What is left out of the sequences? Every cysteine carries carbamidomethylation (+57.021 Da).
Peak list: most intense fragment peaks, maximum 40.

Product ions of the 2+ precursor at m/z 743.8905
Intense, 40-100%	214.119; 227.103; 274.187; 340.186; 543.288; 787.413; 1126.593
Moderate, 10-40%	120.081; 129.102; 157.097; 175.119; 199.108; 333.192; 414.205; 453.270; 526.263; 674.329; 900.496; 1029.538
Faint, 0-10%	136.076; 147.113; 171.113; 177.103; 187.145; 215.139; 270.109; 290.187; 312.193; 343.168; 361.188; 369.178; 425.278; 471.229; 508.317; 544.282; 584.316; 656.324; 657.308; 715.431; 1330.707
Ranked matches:
#1 [Carbamyl]-LGFPEIIMPGDVR (99%)
Mods: carbamylation on the N-terminus
Intensity explained: 88%
Backbone bonds with an ion: 10 of 12
Species: Homo sapiens
Precursor neutral mass: 1485.766 Da
Order not fixed by the main ion series: P9-D11
Peak annotations: 175.12 y1+, 274.19 y2+, 543.29 y5+, 674.33 y6+, 787.41 y7+, 900.50 y8+, 1029.54 y9+, 1126.59 y10+, 157.10 b1+, 214.12 b2+, 361.19 b3+, 526.26 y5-NH3+, 656.32 y6-H2O+, 657.31 y6-NH3+, 129.10 a1+, 333.19 a3+, 199.11 int PE-CO, 227.10 int PE, 270.11 int PGD, 340.19 int PEI, 369.18 int PGDV, 453.27 int PEII, 120.08 Imm-F

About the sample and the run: Sample species: Homo sapiens. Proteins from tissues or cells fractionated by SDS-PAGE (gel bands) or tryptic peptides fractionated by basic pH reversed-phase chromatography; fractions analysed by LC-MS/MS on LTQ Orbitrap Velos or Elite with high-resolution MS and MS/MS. The enzyme used for digestion was trypsin. The method of fragmentation was HCD.